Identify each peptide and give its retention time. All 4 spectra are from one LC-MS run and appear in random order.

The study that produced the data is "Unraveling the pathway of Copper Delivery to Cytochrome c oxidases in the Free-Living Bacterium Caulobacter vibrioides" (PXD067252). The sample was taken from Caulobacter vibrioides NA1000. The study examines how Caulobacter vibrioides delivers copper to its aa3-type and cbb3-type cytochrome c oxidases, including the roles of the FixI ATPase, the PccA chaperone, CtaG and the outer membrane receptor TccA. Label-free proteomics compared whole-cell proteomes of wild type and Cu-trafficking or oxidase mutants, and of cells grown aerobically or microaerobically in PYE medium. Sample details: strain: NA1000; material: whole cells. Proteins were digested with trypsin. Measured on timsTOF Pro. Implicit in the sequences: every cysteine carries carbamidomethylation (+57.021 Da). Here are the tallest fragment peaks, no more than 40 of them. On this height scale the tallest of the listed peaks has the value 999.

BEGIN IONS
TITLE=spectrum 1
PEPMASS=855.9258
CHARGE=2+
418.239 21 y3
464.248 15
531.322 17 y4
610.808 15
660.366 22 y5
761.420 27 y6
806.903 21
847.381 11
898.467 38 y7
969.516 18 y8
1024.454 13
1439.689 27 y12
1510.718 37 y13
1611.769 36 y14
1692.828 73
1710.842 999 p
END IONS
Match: VTAGYSYAHTEIKDR, secure, 99%
RT (min): 30.0

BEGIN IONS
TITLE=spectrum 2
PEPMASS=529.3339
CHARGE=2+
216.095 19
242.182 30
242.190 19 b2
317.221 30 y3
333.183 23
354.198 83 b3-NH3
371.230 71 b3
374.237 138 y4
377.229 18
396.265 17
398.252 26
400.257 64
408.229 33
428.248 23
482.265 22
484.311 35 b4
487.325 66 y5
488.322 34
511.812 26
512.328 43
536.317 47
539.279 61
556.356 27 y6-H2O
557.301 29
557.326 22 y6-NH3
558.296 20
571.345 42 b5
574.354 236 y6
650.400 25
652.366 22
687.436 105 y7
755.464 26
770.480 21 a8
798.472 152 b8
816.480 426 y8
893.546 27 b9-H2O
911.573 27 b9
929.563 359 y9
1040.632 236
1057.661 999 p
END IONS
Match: KLELSLGGIK, secure, 99%
RT (min): 35.4

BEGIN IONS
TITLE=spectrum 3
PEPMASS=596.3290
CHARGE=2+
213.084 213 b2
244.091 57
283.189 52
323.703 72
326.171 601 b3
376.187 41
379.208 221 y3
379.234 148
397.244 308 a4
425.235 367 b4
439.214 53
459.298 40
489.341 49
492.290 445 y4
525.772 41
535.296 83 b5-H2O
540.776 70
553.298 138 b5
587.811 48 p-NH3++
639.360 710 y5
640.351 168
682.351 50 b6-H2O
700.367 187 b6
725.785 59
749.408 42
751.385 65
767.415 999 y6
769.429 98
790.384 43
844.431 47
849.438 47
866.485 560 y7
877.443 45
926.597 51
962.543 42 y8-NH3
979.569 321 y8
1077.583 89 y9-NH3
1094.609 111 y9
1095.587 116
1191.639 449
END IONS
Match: PDLVQFIFGR, secure, 99%
RT (min): 46.0

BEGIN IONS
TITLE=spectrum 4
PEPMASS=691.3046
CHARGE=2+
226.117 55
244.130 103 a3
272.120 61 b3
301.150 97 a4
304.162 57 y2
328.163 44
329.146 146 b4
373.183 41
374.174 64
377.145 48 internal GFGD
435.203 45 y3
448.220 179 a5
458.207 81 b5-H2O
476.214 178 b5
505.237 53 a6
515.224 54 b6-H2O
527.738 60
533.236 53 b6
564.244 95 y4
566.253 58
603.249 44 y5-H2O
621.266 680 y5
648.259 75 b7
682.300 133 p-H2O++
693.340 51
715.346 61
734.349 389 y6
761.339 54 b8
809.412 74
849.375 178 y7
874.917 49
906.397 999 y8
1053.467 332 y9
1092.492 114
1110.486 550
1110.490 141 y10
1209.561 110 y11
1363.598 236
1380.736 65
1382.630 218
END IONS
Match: N[+0.9840]GVGFGDLGEMER, secure, 99%
RT (min): 38.7